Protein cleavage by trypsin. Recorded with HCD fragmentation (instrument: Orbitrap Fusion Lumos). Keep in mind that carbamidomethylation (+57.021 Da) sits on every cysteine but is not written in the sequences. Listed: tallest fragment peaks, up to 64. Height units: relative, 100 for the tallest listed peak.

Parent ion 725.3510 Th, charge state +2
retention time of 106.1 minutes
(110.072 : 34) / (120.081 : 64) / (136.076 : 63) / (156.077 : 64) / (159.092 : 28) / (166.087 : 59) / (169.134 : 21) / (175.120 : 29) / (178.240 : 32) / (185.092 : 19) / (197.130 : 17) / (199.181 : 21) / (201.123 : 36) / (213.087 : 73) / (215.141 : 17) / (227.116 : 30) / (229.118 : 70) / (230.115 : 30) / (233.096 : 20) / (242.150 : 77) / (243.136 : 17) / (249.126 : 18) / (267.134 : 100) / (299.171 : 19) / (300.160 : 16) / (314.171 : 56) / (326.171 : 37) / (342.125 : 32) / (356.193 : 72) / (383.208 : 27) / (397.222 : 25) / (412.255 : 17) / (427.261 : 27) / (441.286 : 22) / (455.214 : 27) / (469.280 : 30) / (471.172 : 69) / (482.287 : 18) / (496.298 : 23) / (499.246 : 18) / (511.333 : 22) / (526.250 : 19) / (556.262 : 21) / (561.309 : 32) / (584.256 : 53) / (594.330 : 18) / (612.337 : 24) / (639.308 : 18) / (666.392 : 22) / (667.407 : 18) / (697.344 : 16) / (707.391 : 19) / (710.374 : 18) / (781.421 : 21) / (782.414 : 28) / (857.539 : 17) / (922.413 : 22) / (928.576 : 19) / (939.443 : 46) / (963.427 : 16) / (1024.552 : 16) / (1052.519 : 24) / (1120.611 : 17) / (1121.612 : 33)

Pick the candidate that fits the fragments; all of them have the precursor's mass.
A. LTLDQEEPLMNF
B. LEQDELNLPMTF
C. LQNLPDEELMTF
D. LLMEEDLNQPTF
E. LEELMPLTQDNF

Choose C, LQNLPDEELMTF.

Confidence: near certain
Interpreted peaks: 166.087 [y1], 267.134 [y2], 242.150 [b2], 356.193 [b3], 469.280 [b4], 939.443 [b8], 1052.519 [b9], 249.126 [y2-H2O], 922.413 [b8-NH3], 326.171 [internal LPD], 455.214 [internal LPDE], 471.172 [internal PDEE], 584.256 [internal PDEEL], 120.081 [immonium F]